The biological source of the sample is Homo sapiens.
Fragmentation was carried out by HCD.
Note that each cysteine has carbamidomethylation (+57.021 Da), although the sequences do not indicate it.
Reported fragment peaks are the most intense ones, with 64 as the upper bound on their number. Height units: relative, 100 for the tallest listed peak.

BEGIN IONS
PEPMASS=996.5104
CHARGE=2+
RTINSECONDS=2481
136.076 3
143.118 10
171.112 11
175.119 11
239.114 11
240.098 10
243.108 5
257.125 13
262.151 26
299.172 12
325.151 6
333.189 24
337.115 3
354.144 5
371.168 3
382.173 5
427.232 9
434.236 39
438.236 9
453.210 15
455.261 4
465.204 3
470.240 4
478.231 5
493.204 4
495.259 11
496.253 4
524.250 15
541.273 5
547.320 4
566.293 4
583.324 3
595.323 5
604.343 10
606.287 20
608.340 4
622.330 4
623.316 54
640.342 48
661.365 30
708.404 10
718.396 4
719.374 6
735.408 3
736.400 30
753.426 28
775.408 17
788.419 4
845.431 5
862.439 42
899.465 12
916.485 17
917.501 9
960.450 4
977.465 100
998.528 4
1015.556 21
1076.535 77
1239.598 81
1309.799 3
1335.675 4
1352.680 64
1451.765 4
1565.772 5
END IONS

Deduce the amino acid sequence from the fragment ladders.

The precursor's neutral mass is 1991.006 Da, given m/z 996.5104 and charge 2+.

y ladder, starting at 19.018 for water plus a proton, read from the C-terminus:
y1 175.119: +156.101 = R
y2 262.151: +87.032 = S
y3 333.189: +71.038 = A
y4 434.236: +101.047 = T
y5 547.320: +113.084 = L/I
y6 604.343: +57.023 = G
y7 661.365: +57.022 = G
y8 775.408: +114.043 = N
y9 862.439: +87.031 = S
y10 977.465: +115.026 = D
y11 1076.535: +99.070 = V
y12 1239.598: +163.063 = Y
y13 1352.680: +113.082 = L/I
End of the y ladder to MH+: 639.33 = an open gap

In the b series, reading runs from the N-terminus and begins at a proton (1.007):
b2 171.112: +170.105 = possibly A + V, or G + L/I (order not shown)
b3 299.172: +128.060 = Q
b4 427.232: +128.060 = Q
b5 541.273: +114.041 = N
b6 640.342: +99.069 = V
b7 753.426: +113.084 = L/I
b8 916.485: +163.059 = Y
b9 1015.556: +99.071 = V

Together the steps give [170.105]QQNVLYVDSNGGLTASR, with each open stretch written as its mass. Each L may be isoleucine.

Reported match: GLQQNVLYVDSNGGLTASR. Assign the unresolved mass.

170.105: GL, 170.106 by calculation
Whole peptide: calculated 1991.007 Da, measured 1991.006.

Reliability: 99%
Labelled peaks: imm. Y = 136.076, a2 = 143.118, b2 = 171.112, y1 = 175.119, internal QN = 243.108, internal QQ = 257.125, y2 = 262.151, b3 = 299.172, y3 = 333.189, internal QQN = 371.168, b4 = 427.232, y4 = 434.236, internal QNVL = 455.261, b5-NH3 = 524.250, b5 = 541.273, y5 = 547.320, y6 = 604.343, b6-H2O = 622.330, b6-NH3 = 623.316, b6 = 640.342, y7 = 661.365, b7-NH3 = 736.400, b7 = 753.426, y8 = 775.408, y9 = 862.439, b8-NH3 = 899.465, b8 = 916.485, y10 = 977.465, b9-NH3 = 998.528, b9 = 1015.556, y11 = 1076.535, y12 = 1239.598, y13 = 1352.680